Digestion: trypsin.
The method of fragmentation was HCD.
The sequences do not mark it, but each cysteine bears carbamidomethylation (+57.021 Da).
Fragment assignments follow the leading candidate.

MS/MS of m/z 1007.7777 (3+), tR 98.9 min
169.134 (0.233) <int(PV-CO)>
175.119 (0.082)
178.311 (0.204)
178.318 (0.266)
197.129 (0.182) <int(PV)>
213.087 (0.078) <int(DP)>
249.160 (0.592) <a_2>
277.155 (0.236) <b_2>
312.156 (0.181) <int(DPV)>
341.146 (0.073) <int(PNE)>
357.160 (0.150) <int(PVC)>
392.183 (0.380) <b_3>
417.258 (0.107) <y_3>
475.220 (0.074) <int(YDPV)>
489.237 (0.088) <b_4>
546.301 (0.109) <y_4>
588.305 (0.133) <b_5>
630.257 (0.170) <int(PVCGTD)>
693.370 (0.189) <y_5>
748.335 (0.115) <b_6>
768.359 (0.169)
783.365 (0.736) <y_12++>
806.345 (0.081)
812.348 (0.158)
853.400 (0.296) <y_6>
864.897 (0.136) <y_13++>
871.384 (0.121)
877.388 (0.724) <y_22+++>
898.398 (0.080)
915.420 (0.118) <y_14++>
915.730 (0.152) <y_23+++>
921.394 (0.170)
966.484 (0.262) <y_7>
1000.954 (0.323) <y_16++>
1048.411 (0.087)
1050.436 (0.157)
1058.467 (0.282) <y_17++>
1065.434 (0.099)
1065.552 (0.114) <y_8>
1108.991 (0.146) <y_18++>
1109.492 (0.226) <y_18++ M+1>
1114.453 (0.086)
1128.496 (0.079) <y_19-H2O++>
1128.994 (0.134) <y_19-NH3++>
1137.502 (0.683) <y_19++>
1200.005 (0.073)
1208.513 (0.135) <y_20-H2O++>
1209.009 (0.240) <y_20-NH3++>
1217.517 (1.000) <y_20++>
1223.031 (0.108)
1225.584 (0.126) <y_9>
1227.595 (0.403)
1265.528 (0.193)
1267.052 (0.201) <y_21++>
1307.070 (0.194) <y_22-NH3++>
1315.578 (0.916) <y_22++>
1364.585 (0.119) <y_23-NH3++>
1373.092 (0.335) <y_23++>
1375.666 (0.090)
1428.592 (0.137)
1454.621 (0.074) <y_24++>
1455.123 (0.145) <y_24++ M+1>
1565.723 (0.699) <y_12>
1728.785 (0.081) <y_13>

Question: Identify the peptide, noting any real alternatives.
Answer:
  IYDPVCGTDGNTYPNECVLCFENRK - very high